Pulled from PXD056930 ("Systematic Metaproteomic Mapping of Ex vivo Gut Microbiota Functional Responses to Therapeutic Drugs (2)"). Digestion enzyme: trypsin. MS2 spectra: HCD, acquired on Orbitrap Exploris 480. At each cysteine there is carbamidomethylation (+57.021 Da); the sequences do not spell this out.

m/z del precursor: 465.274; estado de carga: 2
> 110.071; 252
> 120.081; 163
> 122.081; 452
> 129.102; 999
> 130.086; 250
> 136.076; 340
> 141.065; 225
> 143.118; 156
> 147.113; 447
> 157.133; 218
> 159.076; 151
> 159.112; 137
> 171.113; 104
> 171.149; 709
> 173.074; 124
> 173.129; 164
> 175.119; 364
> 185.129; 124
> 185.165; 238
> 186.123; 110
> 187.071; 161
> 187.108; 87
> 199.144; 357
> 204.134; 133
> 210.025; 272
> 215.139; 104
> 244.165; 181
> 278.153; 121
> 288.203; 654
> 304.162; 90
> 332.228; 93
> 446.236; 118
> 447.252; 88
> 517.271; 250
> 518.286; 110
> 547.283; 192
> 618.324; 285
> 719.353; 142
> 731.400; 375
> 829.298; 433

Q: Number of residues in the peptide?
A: Number of residues: 10.

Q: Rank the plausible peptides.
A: VVLATGNAGK, confident, 99%

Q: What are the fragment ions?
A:
129.102  y_1-H2O+
171.149  a_2+
147.113  y_1+
731.400  y_8+
199.144  b_2+
618.324  y_7+
130.086  y_1-NH3+
547.283  y_6+
204.134  y_2+
446.236  y_5+
186.123  y_2-H2O+
187.108  y_2-NH3+